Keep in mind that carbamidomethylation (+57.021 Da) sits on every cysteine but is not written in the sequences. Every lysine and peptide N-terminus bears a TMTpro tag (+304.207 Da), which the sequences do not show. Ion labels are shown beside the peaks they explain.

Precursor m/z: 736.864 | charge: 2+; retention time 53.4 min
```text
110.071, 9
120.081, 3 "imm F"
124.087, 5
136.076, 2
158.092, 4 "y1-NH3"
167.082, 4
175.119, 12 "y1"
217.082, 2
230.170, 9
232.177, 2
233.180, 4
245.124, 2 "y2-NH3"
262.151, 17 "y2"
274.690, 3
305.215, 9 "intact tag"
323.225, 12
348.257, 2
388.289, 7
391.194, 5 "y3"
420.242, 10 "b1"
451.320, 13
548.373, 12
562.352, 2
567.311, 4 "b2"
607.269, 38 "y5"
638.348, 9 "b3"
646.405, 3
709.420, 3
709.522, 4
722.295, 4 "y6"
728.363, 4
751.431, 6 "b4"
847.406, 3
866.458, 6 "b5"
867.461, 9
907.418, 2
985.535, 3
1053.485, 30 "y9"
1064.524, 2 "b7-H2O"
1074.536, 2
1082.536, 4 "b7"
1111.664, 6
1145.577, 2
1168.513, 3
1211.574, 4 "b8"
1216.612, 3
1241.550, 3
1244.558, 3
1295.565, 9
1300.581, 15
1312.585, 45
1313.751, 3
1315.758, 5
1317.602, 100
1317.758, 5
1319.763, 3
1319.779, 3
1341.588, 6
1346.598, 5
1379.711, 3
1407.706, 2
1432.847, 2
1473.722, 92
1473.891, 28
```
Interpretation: DFALDSEESR (firm)
PTMs: only the fixed ones
Chemical formula: C56[13C]7H98N14[15N]2O24
Calculated mass: 1471.7115 Da
Intensity explained: 26%
Bond coverage: 8 of 9
Source protein: CCR4-NOT transcription complex, subunit 1 (Cnot1, G3V7M0)
Observed mass: 1471.713 Da
Residues the ladder does not order: S6-E7

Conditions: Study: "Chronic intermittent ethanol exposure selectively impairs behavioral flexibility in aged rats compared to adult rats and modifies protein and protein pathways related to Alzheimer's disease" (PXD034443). The material is from Rattus norvegicus. Sample conditions: material: hippocampus; time: young adult (8 weeks old at start); tmt mix: ethanol gavage and water gavage rats; fraction: 10. The digestion used trypsin. Note that the instrument was Q Exactive HF.